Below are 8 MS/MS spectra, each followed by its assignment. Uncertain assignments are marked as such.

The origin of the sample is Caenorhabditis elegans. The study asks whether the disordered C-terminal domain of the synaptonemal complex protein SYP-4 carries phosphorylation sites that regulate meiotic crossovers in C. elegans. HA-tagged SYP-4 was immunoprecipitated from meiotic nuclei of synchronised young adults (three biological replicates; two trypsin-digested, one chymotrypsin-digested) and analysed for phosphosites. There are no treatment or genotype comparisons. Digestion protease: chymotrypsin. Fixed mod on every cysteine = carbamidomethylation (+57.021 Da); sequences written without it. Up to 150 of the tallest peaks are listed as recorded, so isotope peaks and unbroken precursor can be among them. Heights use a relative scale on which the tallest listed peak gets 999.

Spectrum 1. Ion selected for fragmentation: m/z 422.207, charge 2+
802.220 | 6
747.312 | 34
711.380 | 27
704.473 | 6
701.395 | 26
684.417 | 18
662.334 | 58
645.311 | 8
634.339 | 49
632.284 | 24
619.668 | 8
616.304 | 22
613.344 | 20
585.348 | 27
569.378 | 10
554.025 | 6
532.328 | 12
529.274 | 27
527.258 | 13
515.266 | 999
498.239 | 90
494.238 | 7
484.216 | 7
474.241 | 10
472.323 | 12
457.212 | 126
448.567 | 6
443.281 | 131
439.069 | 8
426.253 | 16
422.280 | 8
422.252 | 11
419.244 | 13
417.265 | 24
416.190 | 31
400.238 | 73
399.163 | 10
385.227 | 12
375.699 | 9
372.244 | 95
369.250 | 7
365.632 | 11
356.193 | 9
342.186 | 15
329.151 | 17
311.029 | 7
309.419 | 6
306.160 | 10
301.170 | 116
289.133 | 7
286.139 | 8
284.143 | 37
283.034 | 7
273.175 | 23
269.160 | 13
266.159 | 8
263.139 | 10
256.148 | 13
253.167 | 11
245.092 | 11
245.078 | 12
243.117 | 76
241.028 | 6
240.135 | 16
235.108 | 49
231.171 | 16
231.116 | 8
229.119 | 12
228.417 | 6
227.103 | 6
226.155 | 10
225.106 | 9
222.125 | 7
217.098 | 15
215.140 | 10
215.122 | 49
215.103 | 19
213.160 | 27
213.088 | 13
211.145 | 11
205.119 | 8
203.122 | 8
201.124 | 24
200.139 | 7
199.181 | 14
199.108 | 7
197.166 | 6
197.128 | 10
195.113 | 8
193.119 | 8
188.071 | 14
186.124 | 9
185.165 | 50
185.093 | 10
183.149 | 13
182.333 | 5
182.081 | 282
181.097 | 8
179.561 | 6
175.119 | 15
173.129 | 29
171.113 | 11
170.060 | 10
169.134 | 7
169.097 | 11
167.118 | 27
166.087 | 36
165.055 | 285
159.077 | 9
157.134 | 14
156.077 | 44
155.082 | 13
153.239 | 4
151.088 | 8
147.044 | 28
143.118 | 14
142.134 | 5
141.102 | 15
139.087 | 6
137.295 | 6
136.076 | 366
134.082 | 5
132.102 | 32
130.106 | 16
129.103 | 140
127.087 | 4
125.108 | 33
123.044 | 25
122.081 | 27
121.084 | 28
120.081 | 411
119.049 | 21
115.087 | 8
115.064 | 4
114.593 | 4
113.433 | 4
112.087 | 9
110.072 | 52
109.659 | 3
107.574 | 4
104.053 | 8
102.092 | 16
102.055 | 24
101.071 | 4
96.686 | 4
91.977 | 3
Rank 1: no reliable match

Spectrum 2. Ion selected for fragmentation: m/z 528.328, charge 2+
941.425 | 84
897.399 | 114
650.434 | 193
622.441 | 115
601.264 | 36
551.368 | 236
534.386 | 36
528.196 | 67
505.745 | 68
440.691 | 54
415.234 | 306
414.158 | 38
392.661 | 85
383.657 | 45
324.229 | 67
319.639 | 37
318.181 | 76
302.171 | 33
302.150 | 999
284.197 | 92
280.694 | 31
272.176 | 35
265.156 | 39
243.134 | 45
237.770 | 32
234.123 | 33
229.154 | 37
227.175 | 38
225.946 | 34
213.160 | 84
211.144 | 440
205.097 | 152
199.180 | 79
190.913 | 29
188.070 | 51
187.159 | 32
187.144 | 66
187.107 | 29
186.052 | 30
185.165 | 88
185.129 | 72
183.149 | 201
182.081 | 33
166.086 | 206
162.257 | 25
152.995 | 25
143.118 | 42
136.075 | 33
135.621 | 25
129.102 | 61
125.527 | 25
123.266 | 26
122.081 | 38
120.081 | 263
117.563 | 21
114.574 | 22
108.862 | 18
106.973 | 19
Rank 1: none found

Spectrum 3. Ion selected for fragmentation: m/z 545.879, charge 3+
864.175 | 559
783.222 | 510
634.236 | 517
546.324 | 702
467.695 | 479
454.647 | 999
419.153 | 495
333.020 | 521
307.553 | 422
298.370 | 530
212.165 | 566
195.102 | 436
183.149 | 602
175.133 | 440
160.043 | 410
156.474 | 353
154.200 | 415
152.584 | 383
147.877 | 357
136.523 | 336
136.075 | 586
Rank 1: no reliable match

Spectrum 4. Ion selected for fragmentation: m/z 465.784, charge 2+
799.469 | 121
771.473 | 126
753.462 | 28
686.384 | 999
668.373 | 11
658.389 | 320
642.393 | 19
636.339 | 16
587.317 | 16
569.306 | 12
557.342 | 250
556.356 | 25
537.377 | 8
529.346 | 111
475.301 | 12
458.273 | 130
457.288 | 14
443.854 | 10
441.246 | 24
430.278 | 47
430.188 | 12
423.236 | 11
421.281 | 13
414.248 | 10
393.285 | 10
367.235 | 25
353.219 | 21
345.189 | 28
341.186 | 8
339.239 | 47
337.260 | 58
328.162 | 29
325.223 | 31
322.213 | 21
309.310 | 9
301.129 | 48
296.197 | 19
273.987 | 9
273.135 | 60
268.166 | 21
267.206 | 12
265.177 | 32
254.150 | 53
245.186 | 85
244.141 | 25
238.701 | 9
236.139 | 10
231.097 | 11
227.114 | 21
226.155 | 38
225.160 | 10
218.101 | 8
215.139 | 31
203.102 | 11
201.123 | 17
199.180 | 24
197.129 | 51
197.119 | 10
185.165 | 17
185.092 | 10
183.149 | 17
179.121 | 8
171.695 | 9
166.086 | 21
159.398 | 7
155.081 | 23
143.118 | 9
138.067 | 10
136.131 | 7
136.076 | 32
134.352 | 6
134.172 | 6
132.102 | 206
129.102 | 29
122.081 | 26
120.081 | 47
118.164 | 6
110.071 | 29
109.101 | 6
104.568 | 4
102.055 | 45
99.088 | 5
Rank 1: SRTIVELL
Match confidence: high, 90%
Calculated mass: 929.5546 Da
Explained intensity: 69%
Bond coverage: 6 of 7
Fragment ions:
- 102.055: Imm-E
- 132.102: y1
- 197.129: int. TI-H2O
- 215.139: int. TI
- 227.114: b2-NH3
- 244.141: b2
- 245.186: y2
- 328.162: b3-NH3
- 345.189: b3
- 430.278: a4
- 441.246: b4-NH3
- 458.273: b4
- 529.346: a5
- 557.342: b5
- 658.389: a6
- 668.373: b6-H2O
- 686.384: b6
- 771.473: a7
- 799.469: b7

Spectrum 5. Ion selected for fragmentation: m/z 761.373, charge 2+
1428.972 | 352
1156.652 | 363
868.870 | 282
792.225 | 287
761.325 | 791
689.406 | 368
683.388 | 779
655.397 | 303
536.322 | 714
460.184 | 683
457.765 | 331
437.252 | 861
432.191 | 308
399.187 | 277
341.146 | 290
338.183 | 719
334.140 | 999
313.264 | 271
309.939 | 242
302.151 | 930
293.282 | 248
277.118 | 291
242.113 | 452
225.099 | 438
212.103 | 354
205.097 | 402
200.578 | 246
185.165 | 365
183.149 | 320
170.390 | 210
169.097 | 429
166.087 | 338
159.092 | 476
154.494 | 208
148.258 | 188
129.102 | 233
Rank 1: SHLVVFPNEFGEF
Match confidence: very high, 98%
Calculated mass: 1520.7300 Da
Explained intensity: 37%
Bond coverage: 6 of 12
Fragment ions:
- 166.087: y1
- 225.099: b2
- 277.118: y2-H2O
- 334.140: y3-H2O
- 338.183: b3
- 341.146: int. PNE
- 437.252: b4
- 536.322: b5
- 655.397: a6
- 683.388: b6

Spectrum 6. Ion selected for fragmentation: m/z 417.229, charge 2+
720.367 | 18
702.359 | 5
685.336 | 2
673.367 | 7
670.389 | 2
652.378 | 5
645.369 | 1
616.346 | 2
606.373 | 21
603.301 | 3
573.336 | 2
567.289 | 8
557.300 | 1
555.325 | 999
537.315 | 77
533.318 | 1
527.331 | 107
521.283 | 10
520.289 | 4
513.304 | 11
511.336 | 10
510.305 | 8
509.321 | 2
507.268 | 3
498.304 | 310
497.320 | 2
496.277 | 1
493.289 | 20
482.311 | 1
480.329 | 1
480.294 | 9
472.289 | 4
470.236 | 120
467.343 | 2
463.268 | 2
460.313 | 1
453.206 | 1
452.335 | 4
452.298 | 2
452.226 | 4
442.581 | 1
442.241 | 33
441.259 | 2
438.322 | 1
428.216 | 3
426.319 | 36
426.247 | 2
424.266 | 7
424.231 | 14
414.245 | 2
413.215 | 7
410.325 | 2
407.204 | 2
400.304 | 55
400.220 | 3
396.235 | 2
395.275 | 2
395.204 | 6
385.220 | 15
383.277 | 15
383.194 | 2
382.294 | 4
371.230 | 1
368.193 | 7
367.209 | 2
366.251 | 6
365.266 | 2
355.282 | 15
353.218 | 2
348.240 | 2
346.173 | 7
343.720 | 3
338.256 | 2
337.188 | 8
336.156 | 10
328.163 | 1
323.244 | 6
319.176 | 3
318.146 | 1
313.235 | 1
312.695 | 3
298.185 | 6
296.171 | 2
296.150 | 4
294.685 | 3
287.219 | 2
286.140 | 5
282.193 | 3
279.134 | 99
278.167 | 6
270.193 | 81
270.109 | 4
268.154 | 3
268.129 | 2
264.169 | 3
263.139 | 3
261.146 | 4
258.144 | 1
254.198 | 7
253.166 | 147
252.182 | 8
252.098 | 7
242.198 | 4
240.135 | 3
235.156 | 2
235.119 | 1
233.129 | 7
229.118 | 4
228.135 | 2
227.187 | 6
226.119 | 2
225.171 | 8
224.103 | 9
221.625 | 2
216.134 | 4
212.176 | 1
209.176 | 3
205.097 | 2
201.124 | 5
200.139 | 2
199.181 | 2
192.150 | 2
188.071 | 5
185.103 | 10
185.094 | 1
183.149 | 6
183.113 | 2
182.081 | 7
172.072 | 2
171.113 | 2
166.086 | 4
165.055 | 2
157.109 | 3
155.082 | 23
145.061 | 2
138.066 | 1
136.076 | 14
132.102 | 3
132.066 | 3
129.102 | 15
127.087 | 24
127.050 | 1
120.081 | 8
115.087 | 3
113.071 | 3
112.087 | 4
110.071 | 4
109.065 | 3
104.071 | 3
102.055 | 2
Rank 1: IRIDGPY
Match confidence: high, 90%
Calculated mass: 832.4443 Da
Explained intensity: 76%
Bond coverage: 6 of 6
Fragment ions:
- 112.087: Imm-R-NH3
- 127.087: int. GP-CO
- 136.076: Imm-Y
- 155.082: int. GP
- 182.081: y1
- 201.124: int. ID-CO
- 229.118: int. ID
- 242.198: a2
- 252.182: b2-H2O
- 253.166: b2-NH3
- 270.109: int. DGP
- 270.193: b2
- 278.167: b5^2
- 279.134: y2
- 286.140: int. IDG
- 318.146: y3-H2O
- 336.156: y3
- 355.282: a3
- 365.266: b3-H2O
- 366.251: b3-NH3
- 383.194: int. IDGP
- 383.277: b3
- 385.220: int. RID
- 442.241: int. RIDG
- 480.294: b4-H2O
- 498.304: b4
- 527.331: a5
- 537.315: b5-H2O
- 555.325: b5
- 652.378: b6
- 702.359: y6-H2O
- 720.367: y6

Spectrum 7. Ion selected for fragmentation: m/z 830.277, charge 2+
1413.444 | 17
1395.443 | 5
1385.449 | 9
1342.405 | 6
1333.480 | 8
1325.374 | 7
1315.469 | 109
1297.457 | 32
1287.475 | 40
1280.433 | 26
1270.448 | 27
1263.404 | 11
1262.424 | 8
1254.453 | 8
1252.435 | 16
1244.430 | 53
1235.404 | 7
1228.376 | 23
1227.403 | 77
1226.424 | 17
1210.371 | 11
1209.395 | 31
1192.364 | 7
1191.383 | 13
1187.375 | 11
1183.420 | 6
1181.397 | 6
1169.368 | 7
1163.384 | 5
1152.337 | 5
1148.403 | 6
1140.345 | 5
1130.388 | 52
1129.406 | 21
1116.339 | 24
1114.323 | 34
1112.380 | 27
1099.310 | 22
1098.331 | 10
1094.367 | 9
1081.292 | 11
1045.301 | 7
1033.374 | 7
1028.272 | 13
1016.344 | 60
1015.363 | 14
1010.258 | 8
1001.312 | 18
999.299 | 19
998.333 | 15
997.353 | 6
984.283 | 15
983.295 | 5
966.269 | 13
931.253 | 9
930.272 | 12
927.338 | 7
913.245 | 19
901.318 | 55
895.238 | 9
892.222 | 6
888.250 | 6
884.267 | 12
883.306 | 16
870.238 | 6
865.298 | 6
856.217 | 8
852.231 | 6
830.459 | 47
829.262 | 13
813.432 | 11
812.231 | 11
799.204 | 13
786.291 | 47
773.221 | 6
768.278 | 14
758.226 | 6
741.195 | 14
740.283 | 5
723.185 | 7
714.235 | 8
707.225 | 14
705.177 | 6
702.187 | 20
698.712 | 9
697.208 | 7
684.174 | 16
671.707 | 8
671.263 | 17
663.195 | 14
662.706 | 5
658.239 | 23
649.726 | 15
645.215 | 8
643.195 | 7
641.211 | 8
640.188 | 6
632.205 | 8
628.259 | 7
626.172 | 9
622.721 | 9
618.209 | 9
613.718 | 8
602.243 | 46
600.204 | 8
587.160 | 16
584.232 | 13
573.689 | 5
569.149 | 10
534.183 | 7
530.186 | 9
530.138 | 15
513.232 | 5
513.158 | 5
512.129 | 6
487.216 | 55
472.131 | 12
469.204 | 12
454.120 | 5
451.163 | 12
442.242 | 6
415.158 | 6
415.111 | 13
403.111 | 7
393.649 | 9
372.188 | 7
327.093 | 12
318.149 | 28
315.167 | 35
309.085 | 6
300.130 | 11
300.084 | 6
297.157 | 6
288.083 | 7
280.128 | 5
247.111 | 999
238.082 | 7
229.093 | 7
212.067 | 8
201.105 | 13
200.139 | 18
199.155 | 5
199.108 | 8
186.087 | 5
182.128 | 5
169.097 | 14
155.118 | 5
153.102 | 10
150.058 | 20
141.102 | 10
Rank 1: none found

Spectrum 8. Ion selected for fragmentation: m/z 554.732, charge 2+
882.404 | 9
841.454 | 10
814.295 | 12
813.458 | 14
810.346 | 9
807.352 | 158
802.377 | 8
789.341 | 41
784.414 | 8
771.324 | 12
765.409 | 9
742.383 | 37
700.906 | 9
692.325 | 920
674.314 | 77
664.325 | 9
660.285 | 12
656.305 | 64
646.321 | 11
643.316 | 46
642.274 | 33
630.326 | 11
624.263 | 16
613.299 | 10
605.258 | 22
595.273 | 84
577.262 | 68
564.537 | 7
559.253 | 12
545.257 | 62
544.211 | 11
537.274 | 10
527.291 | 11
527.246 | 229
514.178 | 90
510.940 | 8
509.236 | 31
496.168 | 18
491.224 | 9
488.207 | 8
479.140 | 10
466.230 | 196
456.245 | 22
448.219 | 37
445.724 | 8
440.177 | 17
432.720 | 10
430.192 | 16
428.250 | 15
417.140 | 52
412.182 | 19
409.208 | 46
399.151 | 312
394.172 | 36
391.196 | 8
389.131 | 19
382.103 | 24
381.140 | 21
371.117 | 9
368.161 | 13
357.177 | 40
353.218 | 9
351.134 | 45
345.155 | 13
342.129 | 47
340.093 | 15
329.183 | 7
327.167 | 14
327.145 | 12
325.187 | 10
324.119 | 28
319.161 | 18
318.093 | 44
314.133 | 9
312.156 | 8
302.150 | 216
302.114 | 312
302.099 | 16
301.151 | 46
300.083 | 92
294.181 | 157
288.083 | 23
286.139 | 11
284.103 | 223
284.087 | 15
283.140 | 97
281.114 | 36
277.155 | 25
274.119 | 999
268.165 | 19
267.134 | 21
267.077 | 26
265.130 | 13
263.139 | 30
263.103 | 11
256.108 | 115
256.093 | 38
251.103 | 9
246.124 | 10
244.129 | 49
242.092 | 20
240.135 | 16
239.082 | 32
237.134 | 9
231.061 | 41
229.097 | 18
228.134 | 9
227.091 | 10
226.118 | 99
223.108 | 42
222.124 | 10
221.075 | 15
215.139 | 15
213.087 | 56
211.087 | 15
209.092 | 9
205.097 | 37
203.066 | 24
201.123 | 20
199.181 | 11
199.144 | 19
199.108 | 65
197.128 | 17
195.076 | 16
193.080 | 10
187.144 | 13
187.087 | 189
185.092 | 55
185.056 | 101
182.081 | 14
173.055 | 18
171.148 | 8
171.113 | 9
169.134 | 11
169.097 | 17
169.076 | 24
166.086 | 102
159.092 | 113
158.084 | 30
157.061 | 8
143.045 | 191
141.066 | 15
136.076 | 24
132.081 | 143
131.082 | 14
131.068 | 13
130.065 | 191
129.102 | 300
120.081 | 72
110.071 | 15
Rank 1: DWDPEGDKF
Match confidence: very high, 99%
Calculated mass: 1107.4509 Da
Explained intensity: 55%
Bond coverage: 7 of 8
Fragment ions:
- 120.081: Imm-F
- 159.092: Imm-W
- 166.086: y1
- 173.055: int. GD
- 185.092: int. DP-CO
- 213.087: int. DP
- 244.129: int. DK
- 274.119: a2
- 277.155: y2-NH3
- 284.087: int. EGD-H2O
- 284.103: b2-H2O
- 294.181: y2
- 301.151: int. GDK
- 302.099: int. EGD
- 302.114: b2
- 324.119: int. DPE-H2O
- 342.129: int. DPE
- 391.196: y3-H2O
- 399.151: int. DPEG
- 409.208: y3
- 417.140: b3
- 430.192: int. EGDK
- 448.219: y4-H2O
- 466.230: y4
- 527.246: int. PEGDK
- 577.262: y5-H2O
- 595.273: y5
- 674.314: y6-H2O
- 692.325: y6
- 789.341: y7-H2O
- 807.352: y7